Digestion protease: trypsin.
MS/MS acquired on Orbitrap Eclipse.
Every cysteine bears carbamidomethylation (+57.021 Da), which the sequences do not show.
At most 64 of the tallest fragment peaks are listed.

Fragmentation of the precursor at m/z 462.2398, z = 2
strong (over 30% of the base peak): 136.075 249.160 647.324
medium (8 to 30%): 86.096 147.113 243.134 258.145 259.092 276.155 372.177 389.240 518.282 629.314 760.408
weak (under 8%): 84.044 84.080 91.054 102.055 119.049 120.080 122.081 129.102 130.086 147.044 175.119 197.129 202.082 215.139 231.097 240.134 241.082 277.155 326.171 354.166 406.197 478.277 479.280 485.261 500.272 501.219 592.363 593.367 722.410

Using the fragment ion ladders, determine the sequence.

The uncharged mass of the precursor at m/z 462.2398 (2+) is 922.465 Da.

Beginning at water plus a proton (19.018), read the y ions from the C-terminus:
y1 147.113: +128.095 = K
y2 276.155: +129.042 = E
y3 389.240: +113.085 = L/I
y4 518.282: +129.042 = E
y5 647.324: +129.042 = E
y6 760.408: +113.084 = L/I
The gap from the last y ion to the whole peptide (MH+) is 163.06, which corresponds to Y

b ladder from the N-terminus, baseline proton = 1.007:
b2 277.155: +276.148 = perhaps L/I + Y (order unknown)
b3 406.197: +129.042 = E

Spectrum assigned to YLEELEK (calc. 922.465 Da). The masses do not tell L from I, so that choice is not read from the ladders.

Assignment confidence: confident, 99%
Ions assigned:
84.044: imm(E-H2O)
84.080: imm(K-NH3)
86.096: imm(L/I)
102.055: imm(E)
129.102: y1-H2O
130.086: y1-NH3
136.075: imm(Y)
147.113: y1
215.139: internal-LE-CO
231.097: internal-EE-CO
241.082: internal-EE-H2O
243.134: internal-LE
249.160: a2
258.145: y2-H2O
259.092: internal-EE
276.155: y2
277.155: b2
354.166: internal-LEE-H2O
372.177: internal-LEE
389.240: y3
406.197: b3
485.261: internal-LEEL
500.272: y4-H2O
501.219: internal-EELE
518.282: y4
629.314: y5-H2O
647.324: y5
760.408: y6